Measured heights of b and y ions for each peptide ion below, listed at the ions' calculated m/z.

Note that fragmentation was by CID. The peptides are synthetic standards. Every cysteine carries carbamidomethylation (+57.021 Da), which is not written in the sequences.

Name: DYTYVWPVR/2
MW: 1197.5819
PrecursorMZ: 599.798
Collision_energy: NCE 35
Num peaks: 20
175.1190 13 y1
274.1874 8 y2
279.0975 74 b2
279.1634 74 y4^2
328.6976 5 y5^2
371.2401 421 y3
380.1452 114 b3
410.2292 7 y6^2
460.7531 76 y7^2
542.2847 18 y8^2
543.2086 151 b4
557.3195 999 y4
642.2770 463 b5
656.3879 490 y5
819.4512 227 y6
828.3563 229 b6
920.4988 224 y7
925.4091 12 b7
1024.4774 35 b8
1083.5621 1 y8

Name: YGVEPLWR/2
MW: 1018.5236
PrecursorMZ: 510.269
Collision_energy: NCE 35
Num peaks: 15
175.1190 19 y1
221.0921 178 b2
286.1712 61 y4^2
320.1605 164 b3
361.1983 40 y2
400.2267 73 y6^2
449.2031 366 b4
474.2823 20 y3
546.2559 6 b5
571.3351 999 y4
659.3399 22 b6
700.3777 589 y5
799.4461 150 y6
845.4192 31 b7
856.4676 125 y7

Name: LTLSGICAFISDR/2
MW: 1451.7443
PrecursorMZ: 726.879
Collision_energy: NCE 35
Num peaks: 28
215.1390 15 b2
290.1459 20 y2
328.2231 22 b3
377.1779 468 y3
415.2551 61 b4
434.7027 8 y7^2
472.2766 82 b5
490.2620 325 y4
491.2448 68 y8^2
519.7555 17 y9^2
563.2715 163 y10^2
585.3607 203 b6
619.8135 687 y11^2
637.3304 324 y5
670.3373 555 y12^2
708.3675 844 y6
745.3913 49 b7
816.4284 49 b8
868.3982 999 y7
963.4968 154 b9
981.4822 331 y8
1038.5037 529 y9
1076.5809 200 b10
1125.5358 549 y10
1163.6129 37 b11
1238.6198 91 y11
1278.6399 57 b12
1339.6675 2 y12

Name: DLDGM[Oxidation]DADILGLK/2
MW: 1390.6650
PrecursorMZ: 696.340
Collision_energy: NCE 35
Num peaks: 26
229.1183 112 b2
260.1969 44 y2
317.2183 444 y3
344.1452 148 b3
365.2289 5 y7^2
401.1667 50 b4
430.3024 416 y4
496.2601 64 y9^2
524.7708 70 y10^2
543.3865 180 y5
548.2021 206 b5
582.2843 999 y11^2
638.8263 114 y12^2
658.4134 467 y6
663.2290 154 b6
729.4505 303 y7
734.2662 166 b7
844.4775 807 y8
849.2931 114 b8
962.3771 234 b9
991.5129 222 y9
1048.5343 632 y10
1075.4612 364 b10
1132.4827 65 b11
1163.5613 664 y11
1245.5668 253 b12

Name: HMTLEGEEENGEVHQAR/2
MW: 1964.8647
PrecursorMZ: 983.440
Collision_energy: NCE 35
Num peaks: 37
370.1544 64 b3
374.2146 113 y3
464.1975 7 b8^2
483.2384 77 b4
511.2736 448 y4
520.2494 10 y9^2
528.7188 7 b9^2
610.3420 450 y5
612.2810 314 b5
614.2510 4 b11^2
669.3025 79 b6
677.8027 25 y12^2
678.7723 47 b12^2
739.3846 118 y6
796.4060 355 y7
796.8359 355 b14^2
798.3451 261 b7
849.3899 597 y15^2
896.3838 25 b16^2
910.4490 457 y8
927.3876 266 b8
1039.4916 351 y9
1056.4303 300 b9
1168.5342 535 y10
1170.4731 238 b10
1227.4946 62 b11
1297.5768 131 y11
1354.5981 999 y12
1356.5372 353 b12
1455.6056 431 b13
1483.6407 351 y13
1592.6646 136 b14
1596.7249 240 y14
1697.7726 641 y15
1720.7231 119 b15
1791.7603 72 b16
1828.8130 30 y16

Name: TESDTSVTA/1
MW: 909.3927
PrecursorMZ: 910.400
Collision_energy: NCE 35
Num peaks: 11
290.1711 3 y3
318.1296 30 b3
377.2031 20 y4
433.1565 92 b4
478.2508 3 y5
534.2042 56 b5
593.2777 12 y6
621.2362 127 b6
680.3098 58 y7
720.3046 999 b7
821.3523 438 b8

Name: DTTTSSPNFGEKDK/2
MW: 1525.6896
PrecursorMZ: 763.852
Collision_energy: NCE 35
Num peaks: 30
217.0819 7 b2
262.1397 45 y2
318.1296 11 b3
390.2347 82 y3
419.1772 22 b4
419.2087 22 y7^2
467.7351 57 y8^2
506.2093 11 b5
511.2511 47 y9^2
519.2773 30 y4
554.7671 87 y10^2
576.2988 202 y5
593.2413 31 b6
605.2910 273 y11^2
655.8148 490 y12^2
690.2941 5 b7
706.3386 686 y13^2
723.3672 167 y6
804.3370 10 b8
837.4101 64 y7
934.4629 999 y8
951.4054 33 b9
1008.4269 5 b10
1021.4949 559 y9
1108.5270 521 y10
1137.4695 29 b11
1209.5746 218 y11
1265.5645 15 b12
1310.6223 59 y12
1380.5914 82 b13